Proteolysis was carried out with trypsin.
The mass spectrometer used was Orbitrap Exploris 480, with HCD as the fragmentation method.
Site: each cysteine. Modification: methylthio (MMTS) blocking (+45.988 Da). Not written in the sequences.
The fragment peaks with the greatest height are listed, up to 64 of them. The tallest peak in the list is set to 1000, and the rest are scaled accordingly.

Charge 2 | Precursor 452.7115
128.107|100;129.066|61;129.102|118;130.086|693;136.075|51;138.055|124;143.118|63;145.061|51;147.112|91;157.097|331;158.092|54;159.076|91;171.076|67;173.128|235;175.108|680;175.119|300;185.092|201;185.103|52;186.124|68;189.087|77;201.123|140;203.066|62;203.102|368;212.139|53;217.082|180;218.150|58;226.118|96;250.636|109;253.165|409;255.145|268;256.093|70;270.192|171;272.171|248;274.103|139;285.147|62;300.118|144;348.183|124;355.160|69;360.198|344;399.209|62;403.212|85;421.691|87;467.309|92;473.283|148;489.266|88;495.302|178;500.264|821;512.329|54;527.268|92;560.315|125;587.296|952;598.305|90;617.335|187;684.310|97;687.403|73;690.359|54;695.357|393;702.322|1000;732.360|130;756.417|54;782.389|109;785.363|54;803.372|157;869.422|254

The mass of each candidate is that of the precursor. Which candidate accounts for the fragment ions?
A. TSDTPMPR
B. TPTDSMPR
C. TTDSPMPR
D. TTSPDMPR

C
Compare the matched b and y ions: 7 for A, 4 for B, 9 for C and 6 for D.

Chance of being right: 99%
Explained peaks:
ion	m/z
y1	175.119
y2	272.171
y3	403.212
y4	500.264
y4^2	250.636
y5	587.296
y6	702.322
y7	803.372
b2	203.102
y1-17	158.092
y2-17	255.145
y5-18^2	285.147
y6-18	684.310
y7-18	785.363
b2-18	185.092
b3-18	300.118
a2	175.108
internal TD-28	189.087
internal DS	203.066
internal TD	217.082